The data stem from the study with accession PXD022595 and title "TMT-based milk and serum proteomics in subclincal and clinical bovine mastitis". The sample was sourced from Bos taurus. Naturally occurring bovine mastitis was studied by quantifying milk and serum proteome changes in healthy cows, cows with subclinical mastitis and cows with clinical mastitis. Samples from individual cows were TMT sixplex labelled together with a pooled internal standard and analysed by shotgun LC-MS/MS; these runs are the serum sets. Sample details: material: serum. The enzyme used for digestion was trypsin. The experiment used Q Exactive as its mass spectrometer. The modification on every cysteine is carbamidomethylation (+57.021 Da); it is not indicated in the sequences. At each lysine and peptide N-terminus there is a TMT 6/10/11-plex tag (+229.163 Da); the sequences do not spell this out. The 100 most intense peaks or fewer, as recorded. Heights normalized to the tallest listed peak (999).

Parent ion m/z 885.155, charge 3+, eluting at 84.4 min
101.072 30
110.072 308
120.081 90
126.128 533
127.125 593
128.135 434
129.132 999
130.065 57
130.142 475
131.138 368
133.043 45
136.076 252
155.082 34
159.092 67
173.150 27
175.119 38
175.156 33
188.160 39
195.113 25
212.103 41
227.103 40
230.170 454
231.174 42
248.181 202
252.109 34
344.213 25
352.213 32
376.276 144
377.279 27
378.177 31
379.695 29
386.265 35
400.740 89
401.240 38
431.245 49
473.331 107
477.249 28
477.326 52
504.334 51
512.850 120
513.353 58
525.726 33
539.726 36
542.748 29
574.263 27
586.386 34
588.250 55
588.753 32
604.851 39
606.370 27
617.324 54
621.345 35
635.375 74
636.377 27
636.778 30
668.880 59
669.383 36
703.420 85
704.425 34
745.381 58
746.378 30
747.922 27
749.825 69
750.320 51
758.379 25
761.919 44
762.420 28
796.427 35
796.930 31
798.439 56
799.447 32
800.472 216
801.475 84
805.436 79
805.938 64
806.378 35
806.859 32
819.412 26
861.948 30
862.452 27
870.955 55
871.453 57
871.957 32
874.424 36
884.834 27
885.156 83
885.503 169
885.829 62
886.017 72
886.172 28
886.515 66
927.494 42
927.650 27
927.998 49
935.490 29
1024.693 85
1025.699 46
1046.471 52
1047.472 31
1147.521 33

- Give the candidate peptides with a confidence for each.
  YLDKTEQWSMLPPETK (confidence 0.99)

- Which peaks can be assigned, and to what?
    129.132 reporter
  127.125 reporter
  126.128 reporter
  130.142 reporter
  230.170 intact tag
  128.135 reporter
  131.138 reporter
  136.076 imm(Y)
  800.472 y5
  376.276 y1
  400.740 y5²⁺
  703.420 y4
  801.475 y5 iso1
  885.156 prec³⁺
  805.436 b9²⁺
  159.092 imm(W)
  805.938 b9²⁺ iso1
  668.880 b7²⁺
  871.453 b10²⁺ iso1
  870.955 b10²⁺
  477.326 y2
  927.998 b11²⁺ iso1
  761.919 b8²⁺
  927.494 b11²⁺
  231.174 intact tag iso1
  604.851 b6²⁺
  401.240 y5²⁺ iso1
  669.383 b7²⁺ iso1
  621.345 b3
  796.427 b9-H2O²⁺
  704.425 y4 iso1
  352.213 y4²⁺
  871.957 b10²⁺ iso2
  796.930 b9-H2O²⁺ iso1
  101.072 imm(Q)
  861.948 b10-H2O²⁺
  762.420 b8²⁺ iso1
  862.452 b10-H2O²⁺ iso1
  606.370 y3
  377.279 y1 iso1

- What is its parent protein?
  Complement C4 (C4, P01030), residues 1025 to 1040 (other genes whose proteins hold it: 1).

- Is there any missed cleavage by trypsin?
  1, on the C-terminal side of K4.

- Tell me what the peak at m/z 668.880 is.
  m/z 668.880 is b7²⁺: the first 7 residues (YLDKTEQ), charge 2+.